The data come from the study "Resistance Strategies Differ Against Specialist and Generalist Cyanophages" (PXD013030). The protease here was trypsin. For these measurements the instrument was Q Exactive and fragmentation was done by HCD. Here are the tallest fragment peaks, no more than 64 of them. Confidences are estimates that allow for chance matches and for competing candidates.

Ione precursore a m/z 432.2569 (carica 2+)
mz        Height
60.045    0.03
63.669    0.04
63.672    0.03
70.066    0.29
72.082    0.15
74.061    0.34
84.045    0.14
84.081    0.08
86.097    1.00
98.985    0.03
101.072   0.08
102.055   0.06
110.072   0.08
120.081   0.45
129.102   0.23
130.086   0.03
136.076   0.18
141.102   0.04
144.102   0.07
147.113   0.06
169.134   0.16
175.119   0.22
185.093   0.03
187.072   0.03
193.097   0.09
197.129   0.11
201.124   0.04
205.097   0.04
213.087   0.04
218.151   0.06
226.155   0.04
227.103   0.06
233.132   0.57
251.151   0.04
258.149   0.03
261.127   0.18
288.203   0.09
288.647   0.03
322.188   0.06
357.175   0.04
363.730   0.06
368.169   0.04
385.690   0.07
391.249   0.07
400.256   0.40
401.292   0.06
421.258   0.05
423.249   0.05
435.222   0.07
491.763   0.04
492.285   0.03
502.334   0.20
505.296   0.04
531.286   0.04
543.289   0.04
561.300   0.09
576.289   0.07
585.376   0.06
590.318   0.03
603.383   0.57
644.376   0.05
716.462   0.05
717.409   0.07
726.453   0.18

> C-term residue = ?
Arginine, i.e. R.

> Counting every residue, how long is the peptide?
Length: 7 residues.

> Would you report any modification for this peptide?
Yes. On the peptide: oxidation on M1.

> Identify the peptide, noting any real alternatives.
* M(ox)LTTLIR (almost certain)

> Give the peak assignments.
74.061	Imm-T
86.097	Imm-L/I
175.119	y1
197.129	b2-64
233.132	a2
261.127	b2
288.203	y2
400.256	prec-64(2+)
423.249	prec-18(2+)
502.334	y4
585.376	y5-18
603.383	y5
716.462	y6

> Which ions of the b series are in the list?
b2.

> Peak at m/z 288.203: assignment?
m/z 288.203 is y2: the last 2 residues (IR), charge 1+.

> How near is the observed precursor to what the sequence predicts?
Calculated m/z 432.2546 implies an error of +5.3 ppm.

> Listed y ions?
y1, y2, y4, y5 and y6.